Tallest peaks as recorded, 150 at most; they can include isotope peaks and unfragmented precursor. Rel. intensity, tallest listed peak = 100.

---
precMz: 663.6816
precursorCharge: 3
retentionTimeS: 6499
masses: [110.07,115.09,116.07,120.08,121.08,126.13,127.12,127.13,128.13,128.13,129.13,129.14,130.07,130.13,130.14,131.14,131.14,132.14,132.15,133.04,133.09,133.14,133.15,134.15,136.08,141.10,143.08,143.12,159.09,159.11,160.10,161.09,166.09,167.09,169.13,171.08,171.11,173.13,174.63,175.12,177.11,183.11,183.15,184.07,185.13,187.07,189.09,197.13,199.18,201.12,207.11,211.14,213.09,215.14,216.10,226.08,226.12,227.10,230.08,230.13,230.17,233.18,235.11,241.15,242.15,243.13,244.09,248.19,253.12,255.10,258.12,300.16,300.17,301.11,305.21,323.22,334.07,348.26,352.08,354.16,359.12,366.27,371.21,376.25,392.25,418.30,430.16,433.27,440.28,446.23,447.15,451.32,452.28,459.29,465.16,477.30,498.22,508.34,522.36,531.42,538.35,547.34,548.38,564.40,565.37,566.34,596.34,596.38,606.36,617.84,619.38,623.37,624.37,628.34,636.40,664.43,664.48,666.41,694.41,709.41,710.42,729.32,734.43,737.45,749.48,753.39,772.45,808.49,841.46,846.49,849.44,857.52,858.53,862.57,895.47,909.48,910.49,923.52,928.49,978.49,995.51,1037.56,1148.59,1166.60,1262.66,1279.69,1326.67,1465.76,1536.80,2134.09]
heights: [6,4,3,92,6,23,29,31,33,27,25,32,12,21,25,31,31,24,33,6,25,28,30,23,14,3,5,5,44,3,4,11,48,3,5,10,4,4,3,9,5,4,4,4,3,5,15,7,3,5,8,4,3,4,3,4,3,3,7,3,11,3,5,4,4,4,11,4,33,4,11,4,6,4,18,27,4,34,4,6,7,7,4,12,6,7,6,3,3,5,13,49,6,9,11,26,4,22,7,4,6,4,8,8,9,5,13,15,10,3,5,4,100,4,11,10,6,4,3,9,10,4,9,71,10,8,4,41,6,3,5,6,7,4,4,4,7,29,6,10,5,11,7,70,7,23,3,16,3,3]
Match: (tmtpro)-ATFIADNELWAVTSF (prob. 0.99)
PTMs: a TMTpro tag on the N-terminus; Formula: C87[13C]7H138N18[15N]2O27; Theoretical neutral mass: 1988.0216 Da; Mass error: +0.7 ppm; Explained intensity: 70%; Bonds covered: 14 of 14; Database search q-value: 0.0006; Protein: STE20-related kinase adapter protein alpha (Strada, Q7TNZ6); Protein positions: 97-111; Observed mass: 1988.023 Da; Order not fixed by the main ion series: none
Assignments:
166.09  y1
253.12  y2
354.16  y3
376.25  b1
477.30  b2
624.37  b3
737.45  b4
808.49  b5
923.52  b6
1037.56  b7
1166.60  b8
1279.69  b9
1465.76  b10
1536.80  b11
235.11  y2-H2O
459.29  b2-H2O
606.36  b3-H2O
1148.59  b8-H2O
1262.66  b9-NH3
348.26  a1
596.38  a3
143.12  internal AV-CO
161.09  internal TS-CO
171.08  internal TS-H2O
171.11  internal AV
173.13  internal VT-CO
183.11  internal VT-H2O
185.13  internal IA
187.07  internal AD
189.09  internal TS
201.12  internal VT
215.14  internal EL-CO
216.10  internal NE-CO
226.08  internal NE-H2O
230.08  internal DN
230.13  internal WA-CO
243.13  internal EL
244.09  internal NE
258.12  internal WA
300.16  internal IAD
300.17  internal LW
301.11  internal ADN
359.12  internal DNE
371.21  internal LWA
430.16  internal ADNE
120.08  imm. F
159.09  imm. W
305.21  whole tag
126.13  tag reporter
127.12  tag reporter
127.13  tag reporter
128.13  tag reporter
128.13  tag reporter
129.13  tag reporter
129.14  tag reporter
130.13  tag reporter
130.14  tag reporter
131.14  tag reporter
131.14  tag reporter
132.14  tag reporter
132.15  tag reporter
133.14  tag reporter
133.15  tag reporter
134.15  tag reporter
121.08  imm. F isotope
160.10  imm. W isotope
167.09  y1 isotope

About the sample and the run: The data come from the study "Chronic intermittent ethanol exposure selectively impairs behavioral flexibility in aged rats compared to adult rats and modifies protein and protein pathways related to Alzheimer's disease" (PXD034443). The specimen is from Rattus norvegicus. Experimental condition: material: hippocampus; time: young adult (8 weeks old at start); tmt mix: ethanol gavage and water gavage rats; fraction: 4. Enzyme: trypsin. Mass spectrometer used: Q Exactive HF.